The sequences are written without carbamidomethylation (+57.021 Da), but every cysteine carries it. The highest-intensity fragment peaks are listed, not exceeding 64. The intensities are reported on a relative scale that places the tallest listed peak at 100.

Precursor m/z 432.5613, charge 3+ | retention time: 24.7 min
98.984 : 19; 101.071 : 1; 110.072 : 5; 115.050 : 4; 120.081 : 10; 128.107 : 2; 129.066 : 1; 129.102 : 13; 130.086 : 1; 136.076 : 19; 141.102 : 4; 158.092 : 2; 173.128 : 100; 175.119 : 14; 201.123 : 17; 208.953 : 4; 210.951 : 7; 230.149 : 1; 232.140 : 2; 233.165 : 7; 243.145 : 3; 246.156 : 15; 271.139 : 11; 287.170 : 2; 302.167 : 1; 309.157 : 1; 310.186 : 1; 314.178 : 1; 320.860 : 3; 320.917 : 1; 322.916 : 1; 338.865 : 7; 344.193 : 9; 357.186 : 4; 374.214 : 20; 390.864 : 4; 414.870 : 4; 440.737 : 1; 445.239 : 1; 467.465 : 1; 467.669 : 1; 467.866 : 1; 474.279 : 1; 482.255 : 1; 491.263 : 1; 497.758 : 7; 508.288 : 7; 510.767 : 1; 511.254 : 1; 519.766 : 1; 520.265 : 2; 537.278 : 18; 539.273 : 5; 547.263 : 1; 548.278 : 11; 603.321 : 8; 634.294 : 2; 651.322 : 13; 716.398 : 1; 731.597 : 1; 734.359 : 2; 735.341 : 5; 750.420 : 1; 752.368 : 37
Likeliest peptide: SLTK[+114.0429]TNYQAR
Certainty: secure
PTMs: a diglycine remnant of ubiquitin on K4
Share of listed intensity explained: 66%
Protein: Probable helicase with zinc finger domain (Helz, Q6DFV5)
Location: 450-459
Precursor neutral mass: 1294.662 Da
Order taken from the database: S1-L2
Annotated peaks: imm Q at 101.071, imm Y at 136.076, y1-NH3 at 158.092, a2 at 173.128, y1 at 175.119, b2 at 201.123, y2 at 246.156, b3 at 302.167, b5-H2O++ at 314.178, internal TK[+114.0429] at 344.193, y3-NH3 at 357.186, y3 at 374.214, internal TK[+114.0429]T at 445.239, y7++ at 497.758, y4 at 537.278, y8-H2O++ at 539.273, y8++ at 548.278, y5-NH3 at 634.294, y5 at 651.322, y6-H2O at 734.359, y6-NH3 at 735.341, y6 at 752.368

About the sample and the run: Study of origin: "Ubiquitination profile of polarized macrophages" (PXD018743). Sample organism: Mus musculus. Sample details: material: macrophages; treatment: interleukin-4; extract: K-ε-GG ubiquitin remnant peptide enrichment. Protease: trypsin. Fragmentation: HCD; instrument: Q Exactive.